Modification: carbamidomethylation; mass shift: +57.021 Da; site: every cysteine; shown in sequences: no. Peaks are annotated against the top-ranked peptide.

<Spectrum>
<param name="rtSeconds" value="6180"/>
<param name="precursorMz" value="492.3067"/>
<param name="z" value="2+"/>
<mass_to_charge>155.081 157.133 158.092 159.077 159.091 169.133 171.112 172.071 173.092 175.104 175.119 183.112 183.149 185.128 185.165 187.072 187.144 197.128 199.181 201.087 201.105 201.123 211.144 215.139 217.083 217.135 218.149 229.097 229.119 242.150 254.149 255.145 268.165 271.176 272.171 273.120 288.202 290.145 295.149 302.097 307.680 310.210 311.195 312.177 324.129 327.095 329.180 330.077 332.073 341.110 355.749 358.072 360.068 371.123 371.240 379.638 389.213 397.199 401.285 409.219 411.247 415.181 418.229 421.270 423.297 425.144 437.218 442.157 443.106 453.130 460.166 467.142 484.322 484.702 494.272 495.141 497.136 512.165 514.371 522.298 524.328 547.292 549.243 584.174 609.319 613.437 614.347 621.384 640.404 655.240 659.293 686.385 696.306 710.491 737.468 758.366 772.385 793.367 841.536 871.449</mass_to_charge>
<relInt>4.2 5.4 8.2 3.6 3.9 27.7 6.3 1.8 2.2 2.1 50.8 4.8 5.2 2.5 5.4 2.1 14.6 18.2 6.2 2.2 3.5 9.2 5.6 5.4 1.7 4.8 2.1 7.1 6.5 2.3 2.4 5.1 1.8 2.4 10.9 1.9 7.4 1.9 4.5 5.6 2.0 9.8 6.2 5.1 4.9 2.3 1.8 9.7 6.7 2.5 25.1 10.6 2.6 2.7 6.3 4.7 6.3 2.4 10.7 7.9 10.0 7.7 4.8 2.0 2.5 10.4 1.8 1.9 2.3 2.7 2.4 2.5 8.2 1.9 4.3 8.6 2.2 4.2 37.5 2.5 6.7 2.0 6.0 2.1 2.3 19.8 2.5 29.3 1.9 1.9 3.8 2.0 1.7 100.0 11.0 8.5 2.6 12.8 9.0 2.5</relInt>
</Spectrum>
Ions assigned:
  175.119 y1
  288.202 y2
  401.285 y3
  514.371 y4
  613.437 y5
  710.491 y6
  355.749 y6++
  841.536 y7
  421.270 y7++
  158.092 y1-NH3
  271.176 y2-NH3
  310.210 int(PVL)
  423.297 int(PVLL)
Best match: AAMPVLLLR [0.99]
Modified residues: none; Chemical formula: C45H82N12O10S; Precursor error: -0.9 ppm; Matched intensity: 38%; Protein match: Hydrolase, alpha/beta fold family (SPO3157, Q5LNP6); Residues: 210-218; Protein's organism: Ruegeria pomeroyi; Measured neutral mass: 982.599 Da; Stretches of unproven order: none

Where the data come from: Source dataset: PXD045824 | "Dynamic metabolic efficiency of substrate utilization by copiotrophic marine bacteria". Organisms in this study: Alteromonas macleodii and Ruegeria pomeroyi DSS-3. Peptides were produced with trypsin as the protease. Acquisition was done on Orbitrap Fusion.